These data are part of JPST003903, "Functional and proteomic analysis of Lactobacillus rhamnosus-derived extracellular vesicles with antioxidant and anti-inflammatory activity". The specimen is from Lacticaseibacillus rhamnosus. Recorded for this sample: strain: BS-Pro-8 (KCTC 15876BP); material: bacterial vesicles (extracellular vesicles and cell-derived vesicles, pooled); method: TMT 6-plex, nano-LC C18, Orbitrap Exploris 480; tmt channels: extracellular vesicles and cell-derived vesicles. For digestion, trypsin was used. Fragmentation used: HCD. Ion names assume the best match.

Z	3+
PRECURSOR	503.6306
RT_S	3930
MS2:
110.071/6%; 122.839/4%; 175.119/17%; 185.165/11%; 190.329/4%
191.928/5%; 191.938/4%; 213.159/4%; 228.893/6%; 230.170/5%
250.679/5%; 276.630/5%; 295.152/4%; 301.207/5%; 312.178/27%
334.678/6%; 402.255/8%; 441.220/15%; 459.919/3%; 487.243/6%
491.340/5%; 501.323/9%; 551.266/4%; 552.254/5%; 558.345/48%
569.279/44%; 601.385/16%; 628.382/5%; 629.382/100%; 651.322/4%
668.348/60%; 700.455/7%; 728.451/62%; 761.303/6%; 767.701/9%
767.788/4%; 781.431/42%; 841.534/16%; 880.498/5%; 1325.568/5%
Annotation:
y1: 175.12
y2: 312.18
y3: 441.22
y4: 569.28
y5: 668.35
y5++: 334.68
y6: 781.43
y7: 880.50
b1: 301.21
b2: 402.26
b3: 501.32
b4: 558.35
b5: 629.38
b6: 728.45
b7: 841.53
y2-NH3: 295.15
y4-H2O: 551.27
y4-NH3: 552.25
y4-NH3++: 276.63
y5-NH3: 651.32
a5: 601.39
a6: 700.46
int. VL-CO: 185.17
int. VL: 213.16
immonium H: 110.07
intact tag: 230.17
Leading candidate: (tmt)-ATVGAVLVQEHR [very high, 99%]
Modified residues: a TMT 6/10/11-plex tag on the N-terminus | Elemental formula: C63[13C]4H114N19[15N]O19 | Precursor error: +1.7 ppm | Explained intensity: 88% | Bond coverage: 11 of 11 | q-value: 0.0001